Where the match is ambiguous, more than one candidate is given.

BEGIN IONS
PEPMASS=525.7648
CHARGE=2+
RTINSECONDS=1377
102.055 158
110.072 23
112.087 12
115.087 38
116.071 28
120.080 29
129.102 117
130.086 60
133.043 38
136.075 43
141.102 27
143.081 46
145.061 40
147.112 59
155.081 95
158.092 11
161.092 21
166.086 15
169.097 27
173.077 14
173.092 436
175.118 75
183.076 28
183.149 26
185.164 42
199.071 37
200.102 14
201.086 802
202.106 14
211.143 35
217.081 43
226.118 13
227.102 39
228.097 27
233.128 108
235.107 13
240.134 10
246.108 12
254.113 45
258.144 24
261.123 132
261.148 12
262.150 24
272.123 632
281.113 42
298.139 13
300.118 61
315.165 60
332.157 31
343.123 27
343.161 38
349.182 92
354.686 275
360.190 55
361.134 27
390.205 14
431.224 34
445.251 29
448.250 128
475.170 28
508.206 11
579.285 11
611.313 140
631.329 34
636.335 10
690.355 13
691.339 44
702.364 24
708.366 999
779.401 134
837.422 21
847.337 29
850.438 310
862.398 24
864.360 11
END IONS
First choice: AEAAPYVSSR
Chance of being right: 0.99
Mods: none
Chemical formula: C45H71N13O16
Monoisotopic mass: 1049.5142 Da
Mass error: +0.8 ppm
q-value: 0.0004
Neutral mass: 1049.515 Da
Interpreted peaks:
102.055	imm. E
112.087	imm. R-NH3
115.087	AA-CO internal
136.075	imm. Y
141.102	AP-CO internal
143.081	AA internal
158.092	y1-NH3
169.097	AP internal
173.092	a2
175.118	y1
183.076	b2-H2O
201.086	b2
233.128	PY-CO internal
240.134	AAP internal
254.113	b3-H2O
261.123	PY internal
262.150	y2
272.123	b3
315.165	a4
332.157	y3-NH3
343.161	b4
349.182	y3
354.686	y6^2+
360.190	PYV internal
390.205	y7^2+
431.224	y4-NH3
448.250	y4
611.313	y5
690.355	y6-H2O
691.339	y6-NH3
708.366	y6
779.401	y7
850.438	y8

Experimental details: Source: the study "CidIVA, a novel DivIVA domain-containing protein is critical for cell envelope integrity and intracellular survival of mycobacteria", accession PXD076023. Experimental condition: organism: Mycobacterium smegmatis; material: cell lysate immunoprecipitate; treatment: anti-FLAG pull-down; time: 12 h growth. The digesting enzyme was trypsin. Acquisition: HCD on orbitrap.